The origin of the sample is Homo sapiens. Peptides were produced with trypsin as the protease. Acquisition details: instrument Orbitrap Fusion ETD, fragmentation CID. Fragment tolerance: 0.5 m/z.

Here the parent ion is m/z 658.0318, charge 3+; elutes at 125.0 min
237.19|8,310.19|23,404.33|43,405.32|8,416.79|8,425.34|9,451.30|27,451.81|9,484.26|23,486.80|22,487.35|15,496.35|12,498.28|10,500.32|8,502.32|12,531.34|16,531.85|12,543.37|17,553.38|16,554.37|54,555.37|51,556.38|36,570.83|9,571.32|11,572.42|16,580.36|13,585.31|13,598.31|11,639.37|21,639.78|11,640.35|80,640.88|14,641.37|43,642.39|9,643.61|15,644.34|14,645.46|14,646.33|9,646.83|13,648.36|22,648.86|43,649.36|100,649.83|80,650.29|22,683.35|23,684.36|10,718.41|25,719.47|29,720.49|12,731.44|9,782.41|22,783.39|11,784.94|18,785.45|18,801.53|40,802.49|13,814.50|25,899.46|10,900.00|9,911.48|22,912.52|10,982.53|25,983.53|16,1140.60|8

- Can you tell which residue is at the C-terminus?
  Arginine, written R.

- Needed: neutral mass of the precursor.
  1971.074 Da, obtained as 3 × (m/z − 1.00728).

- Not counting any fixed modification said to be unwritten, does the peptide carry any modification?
  Yes, as follows: an iTRAQ 8-plex tag on the N-terminus.

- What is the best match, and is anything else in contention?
  [iTRAQ8plex]-VPAFLSAAEVEEHLR (confidence 99%)

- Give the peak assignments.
  425.34 -> y3 +HLR, 554.37 -> y4 +E, 683.35 -> y5 +E, 782.41 -> y6 +V, 911.48 -> y7 +E, 982.53 -> y8 +A, 1140.60 -> y10 +SA, 570.83 -> y10++, 784.94 -> y14++, 404.33 -> b1 +[iTRAQ8plex]-V, 572.42 -> b3 +PA, 719.47 -> b4 +F, 531.34 -> b8++, 899.46 -> b14++, 814.50 -> b5-H2O, 486.80 -> b7-H2O++, 405.32 -> b1 13C, 684.36 -> y5 13C, 720.49 -> b4 13C, 783.39 -> y6 13C, 912.52 -> y7 13C, 983.53 -> y8 13C

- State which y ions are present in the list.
  y3, y4, y5, y6, y7, y8, y10 and y14.

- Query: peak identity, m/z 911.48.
  Ion: y7. m/z: 911.48. Corresponds to the last 7 residues (EVEEHLR), charge 1+.

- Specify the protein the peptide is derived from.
  Ketimine reductase mu-crystallin (CRYM, Q14894), residues 4 to 18.